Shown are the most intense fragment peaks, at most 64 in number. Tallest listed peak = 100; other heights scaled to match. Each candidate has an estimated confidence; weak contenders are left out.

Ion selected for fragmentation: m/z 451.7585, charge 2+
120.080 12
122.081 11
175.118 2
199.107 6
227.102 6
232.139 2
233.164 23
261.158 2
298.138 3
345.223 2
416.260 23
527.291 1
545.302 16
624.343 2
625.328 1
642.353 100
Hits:
1) FIPEAIGR | 0.99
Monoisotopic mass: 901.5022 Da | Error: +0.3 ppm | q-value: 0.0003 | Precursor neutral mass: 901.502 Da | Order taken from the database: F1-I2
Marked peaks: 642.353 [y6], 233.164 [a2], 416.260 [y4], 545.302 [y5], 120.080 [Imm-F], 227.102 [internal PE], 199.107 [internal PE-CO], 298.138 [internal PEA], 261.158 [b2], 345.223 [y3], 175.118 [y1], 232.139 [y2], 624.343 [y6-H2O], 625.328 [y6-NH3], 527.291 [y5-H2O]

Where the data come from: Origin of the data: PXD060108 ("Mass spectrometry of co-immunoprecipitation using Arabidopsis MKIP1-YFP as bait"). The specimen is from Arabidopsis thaliana. The sample: strain: Col-0; extract: anti-YFP co-immunoprecipitate. Proteins were proteolysed with trypsin. Mass spectrometer: Q Exactive. Multiply charged fragments may be listed at their singly charged m/z, since the data were charge-deconvoluted.